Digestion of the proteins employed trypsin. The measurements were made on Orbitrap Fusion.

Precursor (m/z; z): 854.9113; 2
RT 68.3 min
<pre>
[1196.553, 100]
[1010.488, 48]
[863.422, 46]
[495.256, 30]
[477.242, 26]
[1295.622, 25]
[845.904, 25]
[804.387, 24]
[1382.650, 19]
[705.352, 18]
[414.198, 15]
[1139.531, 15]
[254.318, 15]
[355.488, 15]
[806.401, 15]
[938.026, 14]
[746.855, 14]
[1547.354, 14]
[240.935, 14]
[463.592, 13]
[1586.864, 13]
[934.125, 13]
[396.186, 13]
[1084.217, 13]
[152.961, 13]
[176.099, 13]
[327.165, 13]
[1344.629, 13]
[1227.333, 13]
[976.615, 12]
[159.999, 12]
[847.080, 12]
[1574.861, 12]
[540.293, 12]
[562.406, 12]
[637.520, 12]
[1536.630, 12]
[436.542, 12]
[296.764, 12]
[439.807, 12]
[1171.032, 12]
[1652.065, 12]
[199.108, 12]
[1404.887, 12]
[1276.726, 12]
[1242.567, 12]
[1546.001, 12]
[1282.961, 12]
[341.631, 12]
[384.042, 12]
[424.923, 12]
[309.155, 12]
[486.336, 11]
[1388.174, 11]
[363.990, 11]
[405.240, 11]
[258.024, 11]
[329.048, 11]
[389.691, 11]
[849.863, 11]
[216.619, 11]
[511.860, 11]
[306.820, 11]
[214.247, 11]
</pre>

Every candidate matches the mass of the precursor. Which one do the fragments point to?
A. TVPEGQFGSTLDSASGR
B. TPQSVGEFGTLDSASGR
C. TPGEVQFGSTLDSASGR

The answer is TPQSVGEFGTLDSASGR, option B. b and y ions matched to peaks: 4 for A, 13 for B and 5 for C.

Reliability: 0.99
Assignments:
199.108: b2
309.155: b3-H2O
327.165: b3
396.186: b4-H2O
414.198: b4
477.242: y5
495.256: b5-H2O
705.352: y7
746.855: y15-H2O^2+
804.387: y16^2+
806.401: y8
845.904: precursor-H2O^2+
863.422: y9
1010.488: y10
1139.531: y11
1196.553: y12
1295.622: y13
1382.650: y14